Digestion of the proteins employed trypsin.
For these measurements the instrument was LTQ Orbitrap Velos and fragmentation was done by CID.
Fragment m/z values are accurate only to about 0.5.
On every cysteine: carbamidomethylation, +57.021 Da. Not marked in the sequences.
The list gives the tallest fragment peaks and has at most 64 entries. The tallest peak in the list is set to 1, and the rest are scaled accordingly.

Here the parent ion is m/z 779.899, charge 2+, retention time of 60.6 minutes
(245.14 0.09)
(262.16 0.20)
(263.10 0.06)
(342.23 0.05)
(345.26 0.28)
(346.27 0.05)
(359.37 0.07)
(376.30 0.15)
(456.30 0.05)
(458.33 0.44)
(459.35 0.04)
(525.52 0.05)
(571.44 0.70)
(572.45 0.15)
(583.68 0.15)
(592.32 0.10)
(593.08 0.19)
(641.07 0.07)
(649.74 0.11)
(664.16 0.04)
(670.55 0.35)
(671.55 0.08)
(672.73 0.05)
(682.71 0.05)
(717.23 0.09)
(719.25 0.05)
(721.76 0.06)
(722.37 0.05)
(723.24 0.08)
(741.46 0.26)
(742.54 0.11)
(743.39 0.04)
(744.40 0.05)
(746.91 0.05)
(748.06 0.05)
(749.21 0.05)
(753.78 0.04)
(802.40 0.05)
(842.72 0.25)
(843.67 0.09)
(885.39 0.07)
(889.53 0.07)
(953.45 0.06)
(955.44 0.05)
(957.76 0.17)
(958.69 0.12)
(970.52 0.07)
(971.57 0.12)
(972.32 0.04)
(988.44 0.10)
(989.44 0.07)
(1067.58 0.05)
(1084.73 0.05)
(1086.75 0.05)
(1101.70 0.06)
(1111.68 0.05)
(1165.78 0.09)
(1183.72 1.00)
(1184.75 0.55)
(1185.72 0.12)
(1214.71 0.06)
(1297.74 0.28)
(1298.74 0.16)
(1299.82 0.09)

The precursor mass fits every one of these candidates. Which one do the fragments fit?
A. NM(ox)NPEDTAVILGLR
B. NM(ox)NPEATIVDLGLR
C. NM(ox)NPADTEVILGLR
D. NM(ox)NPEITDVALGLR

Option A: NM(ox)NPEDTAVILGLR.

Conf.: secure
Assignments:
- 345.26: y3
- 458.33: y4
- 571.44: y5
- 670.55: y6
- 741.46: y7
- 842.72: y8
- 957.76: y9
- 1086.75: y10
- 1183.72: y11
- 592.32: y11^2
- 1297.74: y12
- 649.74: y12^2
- 262.16: b2
- 376.30: b3
- 717.23: b6
- 889.53: b8
- 988.44: b9
- 1214.71: b11
- 1165.78: y11-18
- 245.14: b2-17
- 456.30: b4-17
- 970.52: b9-18
- 459.35: y4 13C
- 572.45: y5 13C
- 671.55: y6 13C
- 742.54: y7 13C
- 843.67: y8 13C
- 958.69: y9 13C
- 989.44: b9 13C
- 1184.75: y11 13C
- 1298.74: y12 13C